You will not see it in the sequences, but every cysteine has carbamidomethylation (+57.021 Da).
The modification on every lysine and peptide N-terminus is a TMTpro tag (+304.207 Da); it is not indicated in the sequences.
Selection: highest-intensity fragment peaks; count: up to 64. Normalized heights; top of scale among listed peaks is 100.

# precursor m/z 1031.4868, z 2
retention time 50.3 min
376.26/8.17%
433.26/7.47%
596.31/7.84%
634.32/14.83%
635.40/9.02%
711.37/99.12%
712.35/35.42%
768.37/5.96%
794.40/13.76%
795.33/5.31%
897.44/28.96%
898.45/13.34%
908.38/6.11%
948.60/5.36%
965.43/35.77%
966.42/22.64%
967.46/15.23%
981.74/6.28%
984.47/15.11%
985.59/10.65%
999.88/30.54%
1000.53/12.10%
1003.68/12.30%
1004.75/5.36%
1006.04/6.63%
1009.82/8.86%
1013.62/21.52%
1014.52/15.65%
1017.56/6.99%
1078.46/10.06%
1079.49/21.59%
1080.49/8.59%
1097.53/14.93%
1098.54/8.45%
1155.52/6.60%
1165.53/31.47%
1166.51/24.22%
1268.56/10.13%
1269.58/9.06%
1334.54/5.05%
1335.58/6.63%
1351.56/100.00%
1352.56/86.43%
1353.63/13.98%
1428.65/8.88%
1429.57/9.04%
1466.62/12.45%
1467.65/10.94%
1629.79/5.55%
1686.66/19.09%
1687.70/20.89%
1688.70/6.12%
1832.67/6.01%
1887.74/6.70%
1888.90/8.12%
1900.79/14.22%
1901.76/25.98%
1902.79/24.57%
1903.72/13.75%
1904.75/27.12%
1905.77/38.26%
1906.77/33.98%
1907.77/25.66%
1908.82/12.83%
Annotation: b1 376.26, b2 433.26, b3 596.31, y5 634.32, b4 711.37, b4 M+1 712.35, b5 768.37, y6 794.40, y6 M+1 795.33, b6 897.44, b6 M+1 898.45, y7 908.38, y8 965.43, b7 984.47, b7 M+1 985.59, y9 1078.46, b8-18 1079.49, b8-18 M+1 1080.49, b8 1097.53, b8 M+1 1098.54, y10 1165.53, y10 M+1 1166.51, b10 1268.56, b10 M+1 1269.58, y12-17 1334.54, y12 1351.56, y12 M+1 1352.56, b11 1428.65, b11 M+1 1429.57, y13 1466.62, y13 M+1 1467.65, y14 1629.79, y15 1686.66, y15 M+1 1687.70, b15 1887.74, b15 M+1 1888.90
Peptide: AGYDGESIGNCPFSQR 99%
Modified residues: only the fixed ones
Formula: C81[13C]7H133N23[15N]2O30S
Share of listed intensity explained: 63%
Bonds covered: 12 of 15
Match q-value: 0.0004
Source protein: Chloride intracellular channel protein 6 (CLIC6, Q96NY7)
Protein positions: 477-492
Residues the ladder does not order: P12-Q15

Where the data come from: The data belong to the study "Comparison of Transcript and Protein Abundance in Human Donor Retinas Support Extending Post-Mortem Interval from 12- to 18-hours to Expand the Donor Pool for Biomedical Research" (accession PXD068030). Biological source: Homo sapiens. The sample: material: retina (macular punch inferior to fovea); mixed in multiplex: post-mortem interval 12 h and 18 h, 7 donors; fraction: high pH fraction 20% acetonitrile. The digestion used trypsin. Note that the data were acquired on Orbitrap Eclipse with CID fragmentation. Low-resolution MS/MS; allow 0.5 m/z on fragment masses.